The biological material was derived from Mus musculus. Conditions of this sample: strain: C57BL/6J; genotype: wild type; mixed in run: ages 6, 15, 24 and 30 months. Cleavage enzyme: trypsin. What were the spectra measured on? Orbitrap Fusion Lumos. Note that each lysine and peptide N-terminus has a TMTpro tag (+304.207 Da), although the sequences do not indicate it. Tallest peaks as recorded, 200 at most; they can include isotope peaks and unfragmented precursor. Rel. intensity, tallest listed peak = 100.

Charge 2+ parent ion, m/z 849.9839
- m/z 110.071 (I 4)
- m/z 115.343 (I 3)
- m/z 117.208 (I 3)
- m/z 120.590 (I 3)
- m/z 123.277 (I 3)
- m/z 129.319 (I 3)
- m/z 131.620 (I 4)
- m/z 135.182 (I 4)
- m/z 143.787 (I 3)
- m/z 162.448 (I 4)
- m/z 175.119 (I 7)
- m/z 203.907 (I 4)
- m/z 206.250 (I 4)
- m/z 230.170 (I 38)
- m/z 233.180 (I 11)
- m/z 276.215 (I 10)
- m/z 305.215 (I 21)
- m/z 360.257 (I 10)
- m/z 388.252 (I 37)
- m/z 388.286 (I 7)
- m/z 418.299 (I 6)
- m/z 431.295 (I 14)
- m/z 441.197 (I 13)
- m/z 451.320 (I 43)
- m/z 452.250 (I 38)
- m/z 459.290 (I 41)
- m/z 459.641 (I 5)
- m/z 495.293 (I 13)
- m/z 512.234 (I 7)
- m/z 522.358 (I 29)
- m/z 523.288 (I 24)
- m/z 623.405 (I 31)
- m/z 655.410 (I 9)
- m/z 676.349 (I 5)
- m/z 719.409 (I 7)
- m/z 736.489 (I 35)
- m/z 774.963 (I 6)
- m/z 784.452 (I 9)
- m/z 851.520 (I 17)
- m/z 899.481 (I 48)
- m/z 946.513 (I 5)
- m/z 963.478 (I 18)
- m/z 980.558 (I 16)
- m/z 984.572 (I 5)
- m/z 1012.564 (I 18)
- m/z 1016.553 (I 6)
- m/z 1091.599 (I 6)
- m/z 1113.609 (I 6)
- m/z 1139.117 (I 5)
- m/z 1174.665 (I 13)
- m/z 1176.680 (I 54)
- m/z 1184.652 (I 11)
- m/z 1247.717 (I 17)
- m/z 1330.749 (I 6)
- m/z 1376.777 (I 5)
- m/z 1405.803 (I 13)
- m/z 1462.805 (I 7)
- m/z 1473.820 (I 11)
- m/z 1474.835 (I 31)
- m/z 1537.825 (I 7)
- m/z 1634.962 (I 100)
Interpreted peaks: 451.320 (y1 +K), 522.358 (y2 +A), 623.405 (y3 +T), 736.489 (y4 +I), 980.558 (y6 +ED), 1176.680 (y8 +PV), 1247.717 (y9 +A), 452.250 (b1 +M[+15.9949]), 523.288 (b2 +A), 719.409 (b4 +PV), 963.478 (b6 +ED), 459.290 (b2-CH4SO), 655.410 (b4-CH4SO), 784.452 (b5-CH4SO), 899.481 (b6-CH4SO), 1012.564 (b7-CH4SO), 1113.609 (b8-CH4SO), 1184.652 (b9-CH4SO), 495.293 (a2), 441.197 (internal-PVED), 305.215 (tag ion)
Rank 1: M[+15.9949]APVEDITAK (almost certain)
Molecular formula: C62[13C]14H129N13[15N]4O23S; Calculated monoisotopic mass: 1697.9519 Da; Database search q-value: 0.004; Protein match: Peroxisomal trans-2-enoyl-CoA reductase (Pecr, Q99MZ7); Residues: 113-122; Organism: Mus musculus; Precursor neutral mass: 1697.953 Da; Peptide ends: one end was not made by the enzyme; Order taken from the database: P3-V4, E5-D6